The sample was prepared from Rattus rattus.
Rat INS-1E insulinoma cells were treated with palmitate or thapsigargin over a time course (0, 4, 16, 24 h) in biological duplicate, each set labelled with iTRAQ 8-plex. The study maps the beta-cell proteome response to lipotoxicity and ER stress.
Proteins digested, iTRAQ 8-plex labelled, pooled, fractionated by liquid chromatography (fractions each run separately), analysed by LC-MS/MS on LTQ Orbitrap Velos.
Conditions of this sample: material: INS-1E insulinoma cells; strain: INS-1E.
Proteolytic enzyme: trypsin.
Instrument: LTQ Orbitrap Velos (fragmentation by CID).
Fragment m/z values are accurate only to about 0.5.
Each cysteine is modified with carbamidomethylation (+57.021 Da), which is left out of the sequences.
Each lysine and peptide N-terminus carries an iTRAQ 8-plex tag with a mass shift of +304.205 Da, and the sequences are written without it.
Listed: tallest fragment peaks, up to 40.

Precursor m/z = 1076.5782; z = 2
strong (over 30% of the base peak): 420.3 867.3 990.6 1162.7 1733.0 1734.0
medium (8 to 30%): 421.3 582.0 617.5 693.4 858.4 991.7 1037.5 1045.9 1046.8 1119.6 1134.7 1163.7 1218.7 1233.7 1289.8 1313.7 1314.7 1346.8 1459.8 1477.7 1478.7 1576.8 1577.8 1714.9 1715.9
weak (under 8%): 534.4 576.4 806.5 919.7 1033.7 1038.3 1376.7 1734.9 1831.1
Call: DRVTSAVEALLSADSASR (confidence 99%)
Chemical formula: C82[13C]7H154N27[15N]O33 | Theoretical neutral mass: 2151.1438 Da | Matched intensity: 82% | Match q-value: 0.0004 | Observed mass: 2151.142 Da | Residues whose order the peaks leave open: S12-R18
Matched peaks:
420.3	y_4 or b_1
576.4	b_2
617.5	b_9++
693.4	y_7
806.5	y_8
867.3	y_17++ or b_14++
919.7	y_9
990.6	y_10
991.7	y_10 iso1
1033.7	b_7
1119.6	y_11
1134.7	a_8
1162.7	b_8
1163.7	b_8 iso1
1218.7	y_12
1233.7	b_9
1289.8	y_13
1346.8	b_10
1376.7	y_14
1459.8	b_11 or y_15-H2O
1477.7	y_15
1478.7	y_15 iso1
1576.8	y_16
1577.8	y_16 iso1
1714.9	b_14-H2O or y_17-H2O
1733.0	y_17
1734.0	y_17 iso1